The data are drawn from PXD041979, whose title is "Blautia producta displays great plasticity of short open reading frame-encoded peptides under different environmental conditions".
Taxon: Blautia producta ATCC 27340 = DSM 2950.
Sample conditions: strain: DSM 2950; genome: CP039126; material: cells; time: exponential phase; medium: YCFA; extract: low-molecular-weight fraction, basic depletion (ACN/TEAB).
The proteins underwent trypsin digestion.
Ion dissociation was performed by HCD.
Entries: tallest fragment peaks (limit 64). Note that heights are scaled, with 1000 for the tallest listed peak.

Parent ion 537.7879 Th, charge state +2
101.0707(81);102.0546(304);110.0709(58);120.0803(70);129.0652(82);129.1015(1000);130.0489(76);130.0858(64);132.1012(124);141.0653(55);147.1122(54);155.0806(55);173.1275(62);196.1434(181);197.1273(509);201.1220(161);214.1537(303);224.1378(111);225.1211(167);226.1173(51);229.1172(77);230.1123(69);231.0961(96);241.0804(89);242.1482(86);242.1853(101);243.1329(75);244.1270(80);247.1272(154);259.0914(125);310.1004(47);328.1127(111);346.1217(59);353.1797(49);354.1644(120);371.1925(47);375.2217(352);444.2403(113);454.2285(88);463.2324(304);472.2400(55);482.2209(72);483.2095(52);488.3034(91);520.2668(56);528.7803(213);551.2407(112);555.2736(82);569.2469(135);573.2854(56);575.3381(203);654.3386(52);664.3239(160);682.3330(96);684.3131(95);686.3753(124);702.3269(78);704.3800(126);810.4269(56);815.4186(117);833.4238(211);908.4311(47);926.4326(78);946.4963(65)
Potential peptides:
1. QLEESLKDL: 99%
Elemental formula: C46H79N11O18
Calculated mass: 1073.5605 Da
Mass error: +0.7 ppm
Backbone bonds with an ion: 8 of 8
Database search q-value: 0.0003
From protein: ABC transporter permease (GXM18_26120, A0ABX6JEN3)
Stretches of unproven order: none
Peak labels: 101.0707 -> a1 | 102.0546 -> immonium E | 132.1012 -> y1 | 173.1275 -> int(SL-CO) | 201.1220 -> int(SL) | 214.1537 -> a2 | 224.1378 -> b2-H2O | 225.1211 -> b2-NH3 | 229.1172 -> y2-H2O | 231.0961 -> int(EE-CO) | 241.0804 -> int(EE-H2O) | 242.1482 -> b2 | 242.1853 -> int(LK) | 243.1329 -> int(LE) | 244.1270 -> int(KD) | 247.1272 -> y2 | 259.0914 -> int(EE) | 328.1127 -> int(EES-H2O) | 346.1217 -> int(EES) | 353.1797 -> b3-H2O | 354.1644 -> b3-NH3 | 371.1925 -> b3 | 375.2217 -> y3 | 444.2403 -> int(SLKD) | 463.2324 -> b8-H2O 2+ | 472.2400 -> b8 2+ | 482.2209 -> b4-H2O | 483.2095 -> b4-NH3 | 488.3034 -> y4 | 528.7803 -> parent-H2O 2+ | 569.2469 -> b5-H2O | 575.3381 -> y5 | 682.3330 -> b6-H2O | 686.3753 -> y6-H2O | 704.3800 -> y6 | 810.4269 -> b7-H2O | 815.4186 -> y7-H2O | 833.4238 -> y7 | 926.4326 -> b8-NH3 | 946.4963 -> y8